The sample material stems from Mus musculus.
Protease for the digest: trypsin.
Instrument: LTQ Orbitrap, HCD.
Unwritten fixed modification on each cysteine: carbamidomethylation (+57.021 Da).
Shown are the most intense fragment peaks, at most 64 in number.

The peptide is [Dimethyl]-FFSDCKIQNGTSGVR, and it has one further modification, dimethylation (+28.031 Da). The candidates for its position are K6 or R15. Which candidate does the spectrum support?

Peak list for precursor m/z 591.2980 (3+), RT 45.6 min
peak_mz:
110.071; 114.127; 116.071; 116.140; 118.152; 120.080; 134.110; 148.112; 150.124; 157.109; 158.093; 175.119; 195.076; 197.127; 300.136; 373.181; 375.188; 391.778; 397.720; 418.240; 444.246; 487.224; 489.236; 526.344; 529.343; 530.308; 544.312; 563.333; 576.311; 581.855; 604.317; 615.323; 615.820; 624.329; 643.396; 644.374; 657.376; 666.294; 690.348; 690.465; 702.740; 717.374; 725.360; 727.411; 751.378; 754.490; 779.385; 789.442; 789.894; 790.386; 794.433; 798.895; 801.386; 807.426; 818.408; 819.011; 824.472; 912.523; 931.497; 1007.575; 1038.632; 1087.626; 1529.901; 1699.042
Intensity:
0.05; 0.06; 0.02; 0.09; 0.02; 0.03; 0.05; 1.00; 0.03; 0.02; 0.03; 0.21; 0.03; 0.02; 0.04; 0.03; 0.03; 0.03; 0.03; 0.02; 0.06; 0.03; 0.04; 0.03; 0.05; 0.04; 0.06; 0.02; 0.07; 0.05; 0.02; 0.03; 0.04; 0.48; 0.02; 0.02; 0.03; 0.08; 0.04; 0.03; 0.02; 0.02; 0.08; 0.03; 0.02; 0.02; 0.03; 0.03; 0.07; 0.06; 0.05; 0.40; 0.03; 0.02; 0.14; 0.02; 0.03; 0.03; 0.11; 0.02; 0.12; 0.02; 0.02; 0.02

Site: K6. Peptide: [Dimethyl]-FFSDCK[Dimethyl]IQNGTSGVR. Judged by y1 at 175.119, y8 at 818.408 and y9 at 931.497, the fit is to K6 and not to R15.

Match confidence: good
Matched peaks: 120.080 is Imm-F | 148.112 is a1 | 157.109 is y1-H2O | 158.093 is y1-NH3 | 175.119 is y1 | 418.240 is y4 | 544.312 is y10++ | 576.311 is y6 | 615.323 is y11-H2O++ | 615.820 is y11-NH3++ | 624.329 is y11++ | 690.348 is y7 | 725.360 is y13++ | 789.894 is y14-H2O++ | 790.386 is b14-H2O++ | 798.895 is y14++ | 801.386 is y8-NH3 | 818.408 is y8 | 931.497 is y9 | 1087.626 is y10